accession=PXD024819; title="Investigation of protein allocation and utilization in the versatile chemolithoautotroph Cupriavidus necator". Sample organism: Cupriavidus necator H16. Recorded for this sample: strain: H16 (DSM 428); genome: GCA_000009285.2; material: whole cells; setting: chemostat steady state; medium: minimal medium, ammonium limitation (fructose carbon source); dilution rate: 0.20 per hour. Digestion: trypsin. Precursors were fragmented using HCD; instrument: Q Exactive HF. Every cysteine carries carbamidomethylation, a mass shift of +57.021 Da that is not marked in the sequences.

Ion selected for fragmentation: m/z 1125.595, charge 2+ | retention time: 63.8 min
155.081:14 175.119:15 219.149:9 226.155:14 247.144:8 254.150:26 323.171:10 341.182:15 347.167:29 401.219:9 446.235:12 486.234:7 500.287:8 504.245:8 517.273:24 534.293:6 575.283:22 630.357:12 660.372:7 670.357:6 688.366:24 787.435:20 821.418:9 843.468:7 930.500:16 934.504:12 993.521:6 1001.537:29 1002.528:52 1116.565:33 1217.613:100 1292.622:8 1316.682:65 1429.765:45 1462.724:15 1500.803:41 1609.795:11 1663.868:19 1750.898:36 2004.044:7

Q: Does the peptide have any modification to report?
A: None to report.

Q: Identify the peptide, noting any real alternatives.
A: VFPGVSYALVTDASNVIAVGDR
Confidence: 99%
Alternatives: -

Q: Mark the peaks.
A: internal PG 155.081, y1+ 175.119, a2+ 219.149, b2+ 247.144, internal PGV 254.150, internal PGVS 341.182, y3+ 347.167, b4+ 401.219, y4+ 446.235, b5+ 500.287, internal PGVSY 504.245, y5+ 517.273, internal PGVSYA 575.283, y6+ 630.357, b8+ 821.418, y8+ 843.468, y9+ 930.500, b9+ 934.504, y20-H2O++ 993.521, y10+ 1001.537, y20++ 1002.528, y11+ 1116.565, y12+ 1217.613, y13+ 1316.682, y14+ 1429.765, y15+ 1500.803, y16+ 1663.868, y17+ 1750.898, y20+ 2004.044

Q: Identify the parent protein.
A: LysM peptidoglycan-binding domain-containing protein (H16_A3701, Q0K5G4), residues 367 to 388.

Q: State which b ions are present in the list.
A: b2, b4, b5, b8 and b9.

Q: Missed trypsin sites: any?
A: Missed sites: 0.